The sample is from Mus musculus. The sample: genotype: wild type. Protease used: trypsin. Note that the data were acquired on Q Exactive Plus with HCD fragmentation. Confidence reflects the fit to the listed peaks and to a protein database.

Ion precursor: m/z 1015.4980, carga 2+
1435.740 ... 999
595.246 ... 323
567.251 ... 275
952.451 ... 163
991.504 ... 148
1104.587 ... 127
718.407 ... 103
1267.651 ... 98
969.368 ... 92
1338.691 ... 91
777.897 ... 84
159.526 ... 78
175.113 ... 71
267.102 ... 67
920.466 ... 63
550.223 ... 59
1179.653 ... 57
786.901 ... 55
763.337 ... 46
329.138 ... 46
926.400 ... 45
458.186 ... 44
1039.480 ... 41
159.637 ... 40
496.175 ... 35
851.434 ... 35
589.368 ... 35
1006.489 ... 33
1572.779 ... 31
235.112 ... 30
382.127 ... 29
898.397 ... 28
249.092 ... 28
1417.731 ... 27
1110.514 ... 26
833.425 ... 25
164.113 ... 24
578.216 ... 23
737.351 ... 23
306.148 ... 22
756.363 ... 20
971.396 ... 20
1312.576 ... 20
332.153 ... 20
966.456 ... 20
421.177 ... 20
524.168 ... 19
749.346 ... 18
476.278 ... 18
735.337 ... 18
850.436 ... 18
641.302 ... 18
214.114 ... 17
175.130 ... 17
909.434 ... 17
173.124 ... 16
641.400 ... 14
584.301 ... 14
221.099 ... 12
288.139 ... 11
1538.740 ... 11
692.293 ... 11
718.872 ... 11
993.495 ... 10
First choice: VNDEHPAYLASDEITTVR
Reliability: almost certain
Mods: none
Elemental formula: C87H136N24O32
Calculated monoisotopic mass: 2028.9752 Da
Intensity explained: 72%
Bond coverage: 12 of 17
Neutral mass: 2028.981 Da
Stretches of unproven order: V1-D3, T15-R18
Fragment ions:
y4+	476.278
y5+	589.368
y6+	718.407
y7+	833.425
y8+	920.466
y9+	991.504
y10+	1104.587
y11+	1267.651
y12+	1338.691
y13+	1435.740
y14+	1572.779
y14++	786.901
y15++	851.434
b4+	458.186
b5+	595.246
b6+	692.293
b7+	763.337
b8+	926.400
b9+	1039.480
b10+	1110.514
b12+	1312.576
y13-H2O+	1417.731
y14-H2O++	777.897
b5-NH3+	578.216
a5+	567.251
a7+	735.337
a8+	898.397
prec-H2O++	1006.489
internal NDEH	496.175